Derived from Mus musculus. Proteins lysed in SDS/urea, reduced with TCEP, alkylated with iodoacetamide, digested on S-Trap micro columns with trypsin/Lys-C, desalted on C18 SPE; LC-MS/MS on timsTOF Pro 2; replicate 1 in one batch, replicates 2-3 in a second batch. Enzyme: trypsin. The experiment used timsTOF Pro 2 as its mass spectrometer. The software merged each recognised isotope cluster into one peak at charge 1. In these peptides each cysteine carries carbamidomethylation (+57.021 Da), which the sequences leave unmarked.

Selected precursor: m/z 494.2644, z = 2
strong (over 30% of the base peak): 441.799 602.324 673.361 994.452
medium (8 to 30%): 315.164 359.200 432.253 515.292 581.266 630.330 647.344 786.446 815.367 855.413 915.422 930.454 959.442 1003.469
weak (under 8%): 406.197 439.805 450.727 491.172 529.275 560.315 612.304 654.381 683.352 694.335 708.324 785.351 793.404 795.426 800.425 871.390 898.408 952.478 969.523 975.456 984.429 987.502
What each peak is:
- 359.20: y3 +PSR
- 515.29: y5 +GV
- 602.32: y6 +S
- 673.36: y7 +A
- 786.45: y8 +L
- 315.16: b3 +SNL
Rank 1: SNLASGVPSR
Confidence in the match: confident
Modified residues: none
Calculated monoisotopic mass: 986.5145 Da
Bond coverage: 5 of 9
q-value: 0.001
Measured neutral mass: 986.514 Da
Peptide ends: one end was not made by the enzyme
Residues the ladder does not order: S1-N2, G6-V7, P8-R10